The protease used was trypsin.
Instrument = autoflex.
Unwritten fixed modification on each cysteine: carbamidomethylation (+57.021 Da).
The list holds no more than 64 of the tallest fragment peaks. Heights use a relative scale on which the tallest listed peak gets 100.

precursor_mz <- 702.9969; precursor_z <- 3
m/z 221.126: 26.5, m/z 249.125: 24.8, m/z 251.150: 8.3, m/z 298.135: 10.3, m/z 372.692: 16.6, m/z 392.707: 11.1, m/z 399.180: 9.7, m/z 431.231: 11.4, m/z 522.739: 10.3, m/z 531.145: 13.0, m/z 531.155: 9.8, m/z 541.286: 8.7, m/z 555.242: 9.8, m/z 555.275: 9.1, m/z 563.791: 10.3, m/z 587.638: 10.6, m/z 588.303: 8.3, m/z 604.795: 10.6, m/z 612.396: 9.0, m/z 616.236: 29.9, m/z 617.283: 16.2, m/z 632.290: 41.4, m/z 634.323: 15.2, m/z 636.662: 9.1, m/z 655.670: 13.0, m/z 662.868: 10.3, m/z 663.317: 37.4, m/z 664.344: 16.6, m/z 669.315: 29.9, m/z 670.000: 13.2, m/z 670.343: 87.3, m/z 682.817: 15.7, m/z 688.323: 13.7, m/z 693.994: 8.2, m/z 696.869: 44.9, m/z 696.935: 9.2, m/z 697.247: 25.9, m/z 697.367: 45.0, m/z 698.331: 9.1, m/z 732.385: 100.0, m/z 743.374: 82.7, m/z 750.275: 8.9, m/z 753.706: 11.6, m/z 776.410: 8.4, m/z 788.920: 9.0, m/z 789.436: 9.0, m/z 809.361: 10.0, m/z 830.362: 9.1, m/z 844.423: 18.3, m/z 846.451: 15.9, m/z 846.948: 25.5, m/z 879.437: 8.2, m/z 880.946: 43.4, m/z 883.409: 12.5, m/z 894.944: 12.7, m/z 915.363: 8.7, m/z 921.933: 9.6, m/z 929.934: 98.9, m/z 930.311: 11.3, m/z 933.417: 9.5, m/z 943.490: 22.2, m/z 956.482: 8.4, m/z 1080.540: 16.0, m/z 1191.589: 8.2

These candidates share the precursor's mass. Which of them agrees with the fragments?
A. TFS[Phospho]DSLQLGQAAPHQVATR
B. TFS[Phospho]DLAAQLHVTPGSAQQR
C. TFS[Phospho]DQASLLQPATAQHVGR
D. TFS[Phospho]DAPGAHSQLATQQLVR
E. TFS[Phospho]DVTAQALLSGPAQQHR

TFS[Phospho]DLAAQLHVTPGSAQQR, listed as B. b and y ions matched to peaks: 5 for A, 14 for B, 5 for C, 5 for D and 5 for E.

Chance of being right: 99%
Assignments: y14++ (732.385); y17++ (929.934); parent-H3PO4+++ (670.343); y7 (743.374); y13++ isotope (697.367); y13++ (696.869); y17-H3PO4++ (880.946); b11++ (632.290); y18+++ (669.315); a2 (221.126); b6-H2O (697.247); y16++ isotope (846.948); b2 (249.125); y9 (943.490); y8 (844.423); b6-H3PO4 (617.283); y10 (1080.540); y16++ (846.451); b12++ (682.817); b7-H3PO4 (688.323); b4 (531.145); y3 (431.231); b16-NH3++ (830.362); y15++ (788.920); internal LH (251.150); y11-H2O++ (588.303)